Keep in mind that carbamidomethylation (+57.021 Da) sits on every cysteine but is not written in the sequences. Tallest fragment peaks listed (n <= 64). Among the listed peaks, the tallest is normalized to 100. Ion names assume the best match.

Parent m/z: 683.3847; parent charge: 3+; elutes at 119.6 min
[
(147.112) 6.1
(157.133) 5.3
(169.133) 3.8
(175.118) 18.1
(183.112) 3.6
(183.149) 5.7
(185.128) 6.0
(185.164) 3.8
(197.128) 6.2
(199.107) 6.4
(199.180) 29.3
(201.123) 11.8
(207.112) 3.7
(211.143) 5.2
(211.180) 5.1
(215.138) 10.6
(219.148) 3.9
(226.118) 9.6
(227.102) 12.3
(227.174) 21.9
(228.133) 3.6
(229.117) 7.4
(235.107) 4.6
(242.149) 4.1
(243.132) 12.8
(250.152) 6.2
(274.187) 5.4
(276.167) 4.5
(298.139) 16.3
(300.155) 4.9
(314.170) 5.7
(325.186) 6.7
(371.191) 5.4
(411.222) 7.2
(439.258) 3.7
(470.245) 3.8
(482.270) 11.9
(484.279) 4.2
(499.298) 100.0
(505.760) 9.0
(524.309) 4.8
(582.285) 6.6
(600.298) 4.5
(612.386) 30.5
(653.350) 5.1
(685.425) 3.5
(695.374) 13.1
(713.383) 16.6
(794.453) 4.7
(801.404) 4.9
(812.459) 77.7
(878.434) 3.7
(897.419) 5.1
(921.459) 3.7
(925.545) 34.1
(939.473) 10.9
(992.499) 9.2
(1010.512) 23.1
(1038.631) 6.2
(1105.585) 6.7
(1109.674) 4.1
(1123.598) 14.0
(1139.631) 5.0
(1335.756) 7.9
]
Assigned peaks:
175.118  y1
274.187  y2
499.298  y4
250.152  y4²⁺
612.386  y5
812.459  y7
925.545  y8
1038.631  y9
1109.674  y10
1335.756  y12
227.174  b2
484.279  b5
713.383  b8
939.473  b10
1010.512  b11
1123.598  b12
482.270  y4-NH3
794.453  y7-H2O
695.374  b8-H2O
921.459  b10-H2O
992.499  b11-H2O
1105.585  b12-H2O
199.180  a2
157.133  int(LA-CO)
183.149  int(LP-CO)
185.128  int(LA)
199.107  int(TP)
211.143  int(LP)
215.138  int(IE-CO)
226.118  int(PQ)
227.102  int(PE)
228.133  int(QV)
243.132  int(IE)
298.139  int(PEA)
300.155  int(LAD)
314.170  int(EAL)
325.186  int(PQV)
371.191  int(LADA)
411.222  int(PEAL)
524.309  int(PEALI)
653.350  int(PEALIE)
Potential peptides:
* ILADAGATPEALIEALPQVR, secure, 99%
Modifications: none
Molecular formula: C91H154N24O29
Precursor mass error: +0.4 ppm
Explained intensity: 83%
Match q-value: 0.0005
Neutral mass: 2047.132 Da
Residues whose order the peaks leave open: A3-A5, G6-T8, P9-E10, E14-A15, P17-Q18

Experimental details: Proteins were cut into peptides with trypsin. Which instrument and fragmentation? Q Exactive Plus and HCD.